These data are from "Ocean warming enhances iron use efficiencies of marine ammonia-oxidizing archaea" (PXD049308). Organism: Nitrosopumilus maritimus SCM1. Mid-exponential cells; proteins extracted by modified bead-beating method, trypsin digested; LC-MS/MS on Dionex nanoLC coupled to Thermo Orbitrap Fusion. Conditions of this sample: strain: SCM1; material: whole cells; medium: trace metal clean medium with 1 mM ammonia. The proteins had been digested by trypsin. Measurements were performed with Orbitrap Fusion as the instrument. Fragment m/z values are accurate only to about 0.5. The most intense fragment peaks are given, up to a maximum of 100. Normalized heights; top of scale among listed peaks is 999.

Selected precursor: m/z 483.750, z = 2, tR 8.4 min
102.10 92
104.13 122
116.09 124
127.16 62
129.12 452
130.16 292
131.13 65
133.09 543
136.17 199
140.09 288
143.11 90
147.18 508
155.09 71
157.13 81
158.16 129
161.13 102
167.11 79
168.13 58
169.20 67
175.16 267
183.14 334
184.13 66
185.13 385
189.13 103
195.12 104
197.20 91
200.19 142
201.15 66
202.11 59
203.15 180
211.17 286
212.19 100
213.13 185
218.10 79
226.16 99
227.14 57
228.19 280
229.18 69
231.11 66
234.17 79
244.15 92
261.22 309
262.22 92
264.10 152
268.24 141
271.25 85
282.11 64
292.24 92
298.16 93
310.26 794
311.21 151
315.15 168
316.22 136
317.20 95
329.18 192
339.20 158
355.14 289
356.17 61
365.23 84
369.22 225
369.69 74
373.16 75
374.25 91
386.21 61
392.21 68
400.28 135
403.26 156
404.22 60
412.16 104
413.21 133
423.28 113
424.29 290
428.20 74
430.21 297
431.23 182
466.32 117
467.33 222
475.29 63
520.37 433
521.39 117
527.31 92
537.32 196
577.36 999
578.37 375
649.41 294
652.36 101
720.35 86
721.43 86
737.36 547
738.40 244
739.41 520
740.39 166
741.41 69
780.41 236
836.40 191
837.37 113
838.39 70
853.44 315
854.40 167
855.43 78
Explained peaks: 147.18 (y1), 261.22 (y2), 424.29 (y3), 537.32 (y4), 652.36 (y5), 739.41 (y6), 853.44 (y7), 228.19 (b2), 315.15 (b3), 430.21 (b4), 129.12 (y1-H2O), 244.15 (y2-NH3), 520.37 (y4-NH3), 721.43 (y6-H2O), 836.40 (y7-NH3), 211.17 (b2-NH3), 298.16 (b3-NH3), 413.21 (b4-NH3), 200.19 (a2), 136.17 (imm(Y)), 521.39 (y4-NH3 isotope), 740.39 (y6 isotope), 837.37 (y7-NH3 isotope), 854.40 (y7 isotope)
Top hit: LNSDLYNK (99%)
Monoisotopic mass: 965.4818 Da
Matched intensity: 32%
Backbone bonds with an ion: 7 of 7
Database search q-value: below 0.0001
Protein: GINS subunit domain-containing protein (Nmar_0241, A9A309)
Protein positions: 136-143
Species: Nitrosopumilus maritimus
Neutral mass: 965.485 Da